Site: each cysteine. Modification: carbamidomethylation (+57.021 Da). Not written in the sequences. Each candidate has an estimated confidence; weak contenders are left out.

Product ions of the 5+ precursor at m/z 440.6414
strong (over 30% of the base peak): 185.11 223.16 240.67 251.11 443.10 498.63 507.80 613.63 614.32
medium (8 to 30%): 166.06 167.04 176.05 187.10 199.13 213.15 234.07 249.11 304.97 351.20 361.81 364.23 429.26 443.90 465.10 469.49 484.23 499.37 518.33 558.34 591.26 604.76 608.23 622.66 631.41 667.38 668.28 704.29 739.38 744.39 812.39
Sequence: VILHLK(+8.01)EDQTEYLEER(+10.01)R(+10.01) [near certain, 99%]
Modifications: a heavy SILAC label on K6, a heavy SILAC label on R16 and a heavy SILAC label on R17; Molecular formula: C77[13C]18H155N17[15N]10O31; Theoretical neutral mass: 2198.1690 Da; Precursor mass error: +0.7 ppm; Bond coverage: 9 of 16; Observed mass: 2198.171 Da
Fragment ions: y1+ (185.11), b2+ (213.15), y3++ (240.67), y2+ (351.20), y5++ (361.81), y7++ (507.80), y8++ or b5-H2O+ (558.34), y4-H2O+ (591.26), y9++ (622.66), b12++ (739.38), y11++ (744.39), y12++ (812.39)

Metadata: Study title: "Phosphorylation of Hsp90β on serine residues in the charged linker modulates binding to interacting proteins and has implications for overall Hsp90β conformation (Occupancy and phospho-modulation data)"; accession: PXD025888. Sample species: Homo sapiens. Spectra were acquired on Orbitrap Fusion. Fragment masses are of low resolution, good to about 0.5 m/z.